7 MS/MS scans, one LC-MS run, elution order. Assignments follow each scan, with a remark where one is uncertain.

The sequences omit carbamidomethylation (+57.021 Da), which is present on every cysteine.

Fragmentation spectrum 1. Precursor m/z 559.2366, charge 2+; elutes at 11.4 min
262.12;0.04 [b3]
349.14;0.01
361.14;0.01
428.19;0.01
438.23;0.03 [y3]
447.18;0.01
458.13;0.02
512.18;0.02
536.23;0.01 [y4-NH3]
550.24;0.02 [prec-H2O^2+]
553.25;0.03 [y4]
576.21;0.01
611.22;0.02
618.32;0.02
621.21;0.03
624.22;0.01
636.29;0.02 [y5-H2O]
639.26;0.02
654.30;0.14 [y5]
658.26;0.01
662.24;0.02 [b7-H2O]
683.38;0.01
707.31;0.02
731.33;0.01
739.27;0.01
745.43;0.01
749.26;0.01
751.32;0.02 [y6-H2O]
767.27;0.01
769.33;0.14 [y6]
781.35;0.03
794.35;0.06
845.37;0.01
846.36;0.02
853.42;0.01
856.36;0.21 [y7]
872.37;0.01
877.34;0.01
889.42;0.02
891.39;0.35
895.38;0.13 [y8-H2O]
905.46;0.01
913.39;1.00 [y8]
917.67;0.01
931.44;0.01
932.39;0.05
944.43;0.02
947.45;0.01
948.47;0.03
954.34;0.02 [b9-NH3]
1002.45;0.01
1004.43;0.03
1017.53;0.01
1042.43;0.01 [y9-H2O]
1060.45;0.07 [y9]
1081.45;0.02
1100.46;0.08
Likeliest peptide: GFGSDTDYQK - very high
Precursor error: -12.3 ppm; Termini: one end was not made by the enzyme

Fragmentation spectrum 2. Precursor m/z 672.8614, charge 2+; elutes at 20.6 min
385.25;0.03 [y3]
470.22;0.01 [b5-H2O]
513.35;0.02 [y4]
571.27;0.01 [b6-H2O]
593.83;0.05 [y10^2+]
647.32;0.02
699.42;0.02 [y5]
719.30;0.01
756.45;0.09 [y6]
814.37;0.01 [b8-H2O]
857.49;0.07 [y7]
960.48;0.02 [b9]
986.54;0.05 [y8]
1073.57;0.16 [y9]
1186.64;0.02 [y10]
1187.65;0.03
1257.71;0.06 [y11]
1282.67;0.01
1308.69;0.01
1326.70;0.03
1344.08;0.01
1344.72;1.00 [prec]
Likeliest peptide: SALSETGWKPLR - very high
Precursor error: -8.5 ppm; Termini: one end was not made by the enzyme

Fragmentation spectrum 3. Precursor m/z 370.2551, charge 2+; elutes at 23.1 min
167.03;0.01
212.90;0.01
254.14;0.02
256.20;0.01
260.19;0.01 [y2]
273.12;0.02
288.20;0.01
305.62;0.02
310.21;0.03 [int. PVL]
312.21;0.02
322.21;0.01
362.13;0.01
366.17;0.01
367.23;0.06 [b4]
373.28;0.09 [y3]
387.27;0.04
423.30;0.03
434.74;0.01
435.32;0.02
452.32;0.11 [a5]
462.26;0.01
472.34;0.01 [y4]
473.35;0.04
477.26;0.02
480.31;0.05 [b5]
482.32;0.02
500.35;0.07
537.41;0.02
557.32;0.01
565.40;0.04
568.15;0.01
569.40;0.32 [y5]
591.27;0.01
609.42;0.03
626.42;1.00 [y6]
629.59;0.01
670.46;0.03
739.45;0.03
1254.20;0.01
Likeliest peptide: IGPVLLK - very high
Precursor error: -6.4 ppm; Termini: one end was not made by the enzyme

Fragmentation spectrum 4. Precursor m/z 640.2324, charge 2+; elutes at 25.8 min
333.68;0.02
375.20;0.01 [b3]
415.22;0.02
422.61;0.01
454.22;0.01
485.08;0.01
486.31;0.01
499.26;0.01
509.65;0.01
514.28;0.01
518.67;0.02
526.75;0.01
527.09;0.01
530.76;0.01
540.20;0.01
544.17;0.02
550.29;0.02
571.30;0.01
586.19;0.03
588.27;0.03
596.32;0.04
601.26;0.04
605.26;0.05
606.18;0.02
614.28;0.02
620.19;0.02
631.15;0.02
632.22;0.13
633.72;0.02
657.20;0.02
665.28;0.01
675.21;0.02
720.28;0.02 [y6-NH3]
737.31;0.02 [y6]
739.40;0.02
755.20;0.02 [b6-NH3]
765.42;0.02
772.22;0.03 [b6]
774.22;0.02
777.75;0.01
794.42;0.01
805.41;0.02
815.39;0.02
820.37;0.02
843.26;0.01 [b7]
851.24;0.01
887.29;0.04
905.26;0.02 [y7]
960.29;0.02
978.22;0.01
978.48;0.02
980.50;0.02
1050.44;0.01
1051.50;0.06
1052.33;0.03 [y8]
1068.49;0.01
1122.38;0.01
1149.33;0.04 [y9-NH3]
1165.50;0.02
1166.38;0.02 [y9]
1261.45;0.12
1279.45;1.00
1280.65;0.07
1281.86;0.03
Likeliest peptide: LNFDDNADFR, carrying an iron(III) ion in place of three protons (+52.911 Da) at an undetermined site - low

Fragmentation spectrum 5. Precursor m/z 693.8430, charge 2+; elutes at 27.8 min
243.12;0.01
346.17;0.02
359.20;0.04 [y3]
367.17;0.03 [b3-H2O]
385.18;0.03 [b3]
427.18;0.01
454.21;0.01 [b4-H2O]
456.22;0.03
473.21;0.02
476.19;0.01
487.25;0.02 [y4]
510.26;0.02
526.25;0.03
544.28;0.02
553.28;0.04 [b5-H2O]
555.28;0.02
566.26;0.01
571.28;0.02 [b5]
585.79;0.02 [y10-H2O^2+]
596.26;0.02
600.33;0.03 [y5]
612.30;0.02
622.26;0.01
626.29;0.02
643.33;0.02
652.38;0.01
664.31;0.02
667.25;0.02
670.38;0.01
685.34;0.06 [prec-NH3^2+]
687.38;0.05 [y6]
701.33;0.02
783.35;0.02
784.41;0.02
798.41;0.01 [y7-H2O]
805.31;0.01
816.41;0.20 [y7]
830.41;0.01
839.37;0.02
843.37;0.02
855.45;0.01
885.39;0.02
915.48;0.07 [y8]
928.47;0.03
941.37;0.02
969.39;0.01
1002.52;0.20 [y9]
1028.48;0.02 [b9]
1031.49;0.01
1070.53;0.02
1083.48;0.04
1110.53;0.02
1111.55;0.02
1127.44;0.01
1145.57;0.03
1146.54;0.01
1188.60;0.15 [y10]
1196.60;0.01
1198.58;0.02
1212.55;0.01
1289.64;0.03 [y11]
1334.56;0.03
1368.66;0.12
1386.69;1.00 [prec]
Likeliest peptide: PTWSVESLQPSR - very high
Precursor error: -16.2 ppm

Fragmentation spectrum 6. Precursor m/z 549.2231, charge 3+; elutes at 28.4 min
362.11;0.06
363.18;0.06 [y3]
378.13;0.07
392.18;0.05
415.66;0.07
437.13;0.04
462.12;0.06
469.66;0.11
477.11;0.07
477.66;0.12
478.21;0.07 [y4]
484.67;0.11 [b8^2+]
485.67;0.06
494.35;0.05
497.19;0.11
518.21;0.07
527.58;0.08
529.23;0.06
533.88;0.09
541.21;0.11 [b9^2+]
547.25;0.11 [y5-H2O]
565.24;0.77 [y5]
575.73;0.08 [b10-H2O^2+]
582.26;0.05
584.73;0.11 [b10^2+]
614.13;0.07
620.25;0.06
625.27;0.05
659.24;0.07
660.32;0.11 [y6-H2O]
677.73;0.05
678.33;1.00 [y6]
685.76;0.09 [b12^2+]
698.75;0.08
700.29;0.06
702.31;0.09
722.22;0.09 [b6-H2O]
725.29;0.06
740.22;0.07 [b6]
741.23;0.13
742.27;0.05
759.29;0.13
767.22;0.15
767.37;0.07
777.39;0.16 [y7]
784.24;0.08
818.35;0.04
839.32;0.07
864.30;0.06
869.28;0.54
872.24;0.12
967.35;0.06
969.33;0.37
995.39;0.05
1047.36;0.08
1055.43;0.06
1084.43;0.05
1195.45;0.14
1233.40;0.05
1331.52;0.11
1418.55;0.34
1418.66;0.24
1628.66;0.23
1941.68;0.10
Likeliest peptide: DLSHAYEVLSDSEK + an iron(III) ion in place of three protons (+52.911 Da) (site open) - high

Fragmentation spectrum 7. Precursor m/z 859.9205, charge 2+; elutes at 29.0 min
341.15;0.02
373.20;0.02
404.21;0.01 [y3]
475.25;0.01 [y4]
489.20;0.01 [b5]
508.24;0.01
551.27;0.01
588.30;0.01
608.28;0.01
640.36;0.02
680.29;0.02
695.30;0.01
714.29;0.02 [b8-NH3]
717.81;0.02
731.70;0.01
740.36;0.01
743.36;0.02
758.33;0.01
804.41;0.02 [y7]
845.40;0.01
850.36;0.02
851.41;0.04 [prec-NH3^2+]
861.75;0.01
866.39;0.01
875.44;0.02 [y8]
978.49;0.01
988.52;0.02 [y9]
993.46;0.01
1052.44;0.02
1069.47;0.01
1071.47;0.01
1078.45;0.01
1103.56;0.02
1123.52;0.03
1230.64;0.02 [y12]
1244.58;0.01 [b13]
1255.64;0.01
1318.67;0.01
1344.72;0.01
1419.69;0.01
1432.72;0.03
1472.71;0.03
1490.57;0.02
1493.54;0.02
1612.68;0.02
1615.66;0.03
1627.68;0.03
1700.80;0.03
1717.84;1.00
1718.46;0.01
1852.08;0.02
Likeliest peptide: CGALSGANIASEIAQEK - high
Precursor error: -2.4 ppm; Termini: one end was not made by the enzyme

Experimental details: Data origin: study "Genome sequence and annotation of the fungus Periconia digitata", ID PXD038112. The specimen is from Periconia digitata. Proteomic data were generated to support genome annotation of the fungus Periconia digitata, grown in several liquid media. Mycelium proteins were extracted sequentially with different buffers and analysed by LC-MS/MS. Sample details: strain: Y3 (CNCM I-4278); material: mycelium. enzyme=trypsin. The peptides were measured on timsTOF Pro.